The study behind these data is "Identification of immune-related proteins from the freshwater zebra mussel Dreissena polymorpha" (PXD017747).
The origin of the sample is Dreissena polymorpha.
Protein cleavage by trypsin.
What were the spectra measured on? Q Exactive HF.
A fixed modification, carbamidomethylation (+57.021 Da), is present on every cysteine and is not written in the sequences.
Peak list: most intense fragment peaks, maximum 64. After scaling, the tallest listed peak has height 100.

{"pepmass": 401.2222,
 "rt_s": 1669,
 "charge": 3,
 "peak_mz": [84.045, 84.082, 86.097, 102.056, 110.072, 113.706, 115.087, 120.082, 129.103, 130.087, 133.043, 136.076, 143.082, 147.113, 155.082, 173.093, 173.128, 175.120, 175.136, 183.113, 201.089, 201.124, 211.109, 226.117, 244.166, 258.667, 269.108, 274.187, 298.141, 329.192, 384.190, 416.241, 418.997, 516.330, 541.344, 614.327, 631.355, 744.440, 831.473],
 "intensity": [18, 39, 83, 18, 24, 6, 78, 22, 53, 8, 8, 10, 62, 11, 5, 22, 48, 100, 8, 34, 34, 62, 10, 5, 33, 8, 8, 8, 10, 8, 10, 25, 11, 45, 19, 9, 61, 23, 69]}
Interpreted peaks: 175.12 (y1) | 274.19 (y2) | 516.33 (y4) | 258.67 (y4^2) | 631.36 (y5) | 744.44 (y6) | 831.47 (y7) | 416.24 (y7^2) | 143.08 (b2) | 614.33 (y5-NH3) | 115.09 (a2) | 173.09 (AE-CO internal) | 173.13 (SL-CO internal) | 183.11 (SL-H2O internal) | 201.09 (AE internal) | 201.12 (SL internal) | 84.05 (immonium E-H2O) | 84.08 (immonium K-NH3) | 86.10 (immonium L/I) | 102.06 (immonium E)
Interpretation: AAEVSLDNKVR
Probability: 99%
PTMs: none | Chemical formula: C50H88N16O18 | Matched intensity: 76% | Measured neutral mass: 1200.645 Da